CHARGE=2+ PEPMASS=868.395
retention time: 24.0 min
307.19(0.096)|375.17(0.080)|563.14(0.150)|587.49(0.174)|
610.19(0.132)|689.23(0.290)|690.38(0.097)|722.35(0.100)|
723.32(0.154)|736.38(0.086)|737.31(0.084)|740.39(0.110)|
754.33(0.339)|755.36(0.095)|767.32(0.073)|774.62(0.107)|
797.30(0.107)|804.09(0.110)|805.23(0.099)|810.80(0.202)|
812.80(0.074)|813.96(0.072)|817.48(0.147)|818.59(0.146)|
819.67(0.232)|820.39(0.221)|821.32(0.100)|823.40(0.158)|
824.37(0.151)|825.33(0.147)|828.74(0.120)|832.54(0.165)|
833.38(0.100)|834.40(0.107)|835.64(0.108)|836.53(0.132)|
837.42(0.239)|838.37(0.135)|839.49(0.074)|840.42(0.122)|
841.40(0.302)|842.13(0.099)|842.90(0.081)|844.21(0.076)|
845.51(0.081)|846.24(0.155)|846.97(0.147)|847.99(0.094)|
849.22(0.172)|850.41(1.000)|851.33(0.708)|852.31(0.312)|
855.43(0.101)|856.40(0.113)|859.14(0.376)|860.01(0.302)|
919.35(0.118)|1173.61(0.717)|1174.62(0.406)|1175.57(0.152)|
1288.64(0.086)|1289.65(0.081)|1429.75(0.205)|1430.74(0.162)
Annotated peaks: y2 +C(+57.02)K at 307.19 | y6 at 689.23 | y7 +K at 817.48 | y10 +PC(+57.02)V at 1173.61 | y10^2 at 587.49 | y11 +D at 1288.64 | y13^2 +C(+57.02)V at 774.62 | b5 at 563.14 | b7 +PC(+57.02) at 820.39 | b8 +V at 919.35 | b13 at 1429.75 | precursor-H2O^2 at 859.14 | y6 M+1 at 690.38 | b7 M+1 at 821.32 | y10 M+1 at 1174.62 | y11 M+1 at 1289.65 | b13 M+1 at 1430.74
Proposed sequence: STC(+57.02)VDPC(+57.02)VKPGIDC(+57.02)K [firm]
Modified residues: carbamidomethylation on C3, carbamidomethylation on C7 and carbamidomethylation on C14
Formula: C70H118N20O25S3
Calculated monoisotopic mass: 1734.7739 Da
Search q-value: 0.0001
Protein match: Uncharacterized protein (CHLRE_16g668700v5, A0A2K3CUE0)
Protein's organism: Chlamydomonas reinhardtii

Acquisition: Organism: Chlamydomonas reinhardtii. Sample details: run type: fraction series; material: whole cells; fraction: 50. enzyme=trypsin. Fragmentation mode: CID. Fragments were measured at unit resolution, so match them within 0.5 m/z.